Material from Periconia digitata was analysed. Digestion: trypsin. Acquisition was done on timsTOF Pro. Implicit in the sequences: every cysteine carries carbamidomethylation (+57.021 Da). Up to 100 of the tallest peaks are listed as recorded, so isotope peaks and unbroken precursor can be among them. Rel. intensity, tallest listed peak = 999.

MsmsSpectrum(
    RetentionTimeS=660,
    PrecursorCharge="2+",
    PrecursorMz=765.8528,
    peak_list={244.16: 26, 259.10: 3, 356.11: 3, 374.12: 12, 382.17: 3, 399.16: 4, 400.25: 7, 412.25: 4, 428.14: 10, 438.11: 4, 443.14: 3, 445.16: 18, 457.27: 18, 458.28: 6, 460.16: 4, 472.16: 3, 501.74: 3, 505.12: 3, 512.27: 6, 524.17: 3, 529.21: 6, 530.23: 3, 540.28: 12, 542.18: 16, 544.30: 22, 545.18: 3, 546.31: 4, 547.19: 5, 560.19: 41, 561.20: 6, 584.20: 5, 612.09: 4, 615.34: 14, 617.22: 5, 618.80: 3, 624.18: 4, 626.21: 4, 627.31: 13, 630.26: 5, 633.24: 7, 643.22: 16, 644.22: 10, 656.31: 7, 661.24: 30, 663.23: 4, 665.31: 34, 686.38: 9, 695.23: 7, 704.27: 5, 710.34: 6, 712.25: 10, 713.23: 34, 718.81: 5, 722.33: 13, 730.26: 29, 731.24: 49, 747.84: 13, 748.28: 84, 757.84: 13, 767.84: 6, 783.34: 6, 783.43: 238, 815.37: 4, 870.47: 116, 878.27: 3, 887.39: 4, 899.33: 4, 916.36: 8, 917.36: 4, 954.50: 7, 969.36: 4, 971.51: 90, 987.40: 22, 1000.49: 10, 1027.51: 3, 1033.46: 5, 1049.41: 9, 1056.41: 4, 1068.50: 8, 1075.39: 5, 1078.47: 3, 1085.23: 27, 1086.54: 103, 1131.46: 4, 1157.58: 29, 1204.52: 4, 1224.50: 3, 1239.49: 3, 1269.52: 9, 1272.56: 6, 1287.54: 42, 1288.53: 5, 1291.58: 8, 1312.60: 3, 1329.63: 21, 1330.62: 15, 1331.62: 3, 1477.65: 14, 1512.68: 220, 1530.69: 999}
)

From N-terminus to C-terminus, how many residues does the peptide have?
The peptide is 17 residues long.

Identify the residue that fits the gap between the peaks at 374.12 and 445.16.
Observed difference: 71.04. Matching residue: alanine (A). Residue mass: 71.04.

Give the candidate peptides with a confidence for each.
SNGDADTSPAASGGVPK - very high

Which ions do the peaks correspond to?
244.16	y2
259.10	b3
356.11	b4-H2O
374.12	b4
400.25	y4
428.14	b5-NH3
445.16	b5
457.27	y5
458.28	y5 M+1
542.18	b6-H2O
544.30	y6
560.19	b6
615.34	y7
633.24	a7
643.22	b7-H2O
644.22	b7-NH3
656.31	y15-H2O++
661.24	b7
665.31	y15++
686.38	y8
722.33	y16++
730.26	b8-H2O
731.24	b8-NH3
748.28	b8
783.43	y9
870.47	y10
899.33	b10-NH3
916.36	b10
917.36	b10 M+1
954.50	y11-NH3
971.51	y11
987.40	b11
1056.41	b12-H2O
1086.54	y12
1131.46	b13
1157.58	y13
1269.52	b15-H2O
1287.54	b15
1312.60	y15-NH3
1329.63	y15
1530.69	parent

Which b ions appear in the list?
b3, b4, b5, b6, b7, b8, b10, b11, b13 and b15.

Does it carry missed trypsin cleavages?
Missed sites: 0.

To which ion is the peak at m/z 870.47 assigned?
The peak at m/z 870.47 belongs to y10, i.e. the last 10 residues (SPAASGGVPK), charge 1+.

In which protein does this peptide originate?
thioredoxin-dependent peroxiredoxin (PDIGIT_LOCUS11305, A0A9W4XN91), residues 51 to 67.